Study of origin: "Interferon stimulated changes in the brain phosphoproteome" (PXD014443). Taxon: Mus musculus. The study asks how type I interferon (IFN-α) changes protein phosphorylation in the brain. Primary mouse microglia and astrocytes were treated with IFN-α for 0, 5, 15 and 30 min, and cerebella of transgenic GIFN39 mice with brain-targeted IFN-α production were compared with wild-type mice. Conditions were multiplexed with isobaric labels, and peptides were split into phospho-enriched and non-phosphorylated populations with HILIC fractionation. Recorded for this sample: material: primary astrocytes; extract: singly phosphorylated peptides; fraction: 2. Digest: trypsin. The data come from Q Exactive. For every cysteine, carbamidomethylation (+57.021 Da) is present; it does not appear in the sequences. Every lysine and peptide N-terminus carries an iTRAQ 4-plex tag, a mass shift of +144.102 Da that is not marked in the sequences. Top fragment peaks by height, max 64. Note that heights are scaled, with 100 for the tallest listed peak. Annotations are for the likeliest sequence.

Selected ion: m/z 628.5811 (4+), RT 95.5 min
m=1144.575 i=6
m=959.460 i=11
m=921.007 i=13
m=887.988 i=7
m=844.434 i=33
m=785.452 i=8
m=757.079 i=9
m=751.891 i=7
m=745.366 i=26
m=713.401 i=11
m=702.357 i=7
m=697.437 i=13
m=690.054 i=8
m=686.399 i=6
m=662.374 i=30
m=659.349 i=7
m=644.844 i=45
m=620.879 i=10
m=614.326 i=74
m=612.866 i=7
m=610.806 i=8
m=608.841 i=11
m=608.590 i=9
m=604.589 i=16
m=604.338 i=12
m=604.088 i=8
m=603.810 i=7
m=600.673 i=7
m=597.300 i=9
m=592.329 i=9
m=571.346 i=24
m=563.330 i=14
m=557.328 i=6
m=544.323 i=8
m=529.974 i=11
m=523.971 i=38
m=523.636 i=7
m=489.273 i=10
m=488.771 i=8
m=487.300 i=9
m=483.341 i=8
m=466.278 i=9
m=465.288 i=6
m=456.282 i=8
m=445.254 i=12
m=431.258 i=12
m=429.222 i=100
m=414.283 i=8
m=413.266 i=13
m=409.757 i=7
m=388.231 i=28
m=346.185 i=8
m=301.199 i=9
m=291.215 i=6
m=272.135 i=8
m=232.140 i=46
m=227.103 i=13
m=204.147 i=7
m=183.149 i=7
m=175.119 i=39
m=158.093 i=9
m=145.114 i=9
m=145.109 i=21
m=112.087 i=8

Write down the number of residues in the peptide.
Residue count: 18.

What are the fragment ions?
175.119 y1 +R, 388.231 y3 +VN, 614.326 y5 +PE, 745.366 y6 +M, 844.434 y7 +V, 959.460 y8 +D, 644.844 y10++ +GK, 702.357 y11++ +D, 751.891 y12++ +V, 887.988 y13++ +K, 592.329 y13+++, 662.374 y15+++ +PI, 232.140 b1 +S, 346.185 b2 +N, 158.093 y1-NH3, 272.135 y2-NH3, 597.300 y5-NH3, 429.222 b3-H3PO4, 456.282 b6-H3PO4++, 563.330 b8-H3PO4++, 603.810 b8-NH3++, 785.452 b11-H3PO4++, 204.147 a1, 604.088 parent-H3PO4++++, 227.103 int(PE), 445.254 int(DGK), 483.341 int(PIK), 487.300 int(KVD), 544.323 int(KVDG), 697.437 int(PIKVD), 112.087 immonium R-NH3, 145.109 intact tag, 604.338 parent-H3PO4++++ M+1, 604.589 parent-H3PO4++++ M+2

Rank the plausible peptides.
SNT(ph)PIKVDGKDVMPEVNR - 99%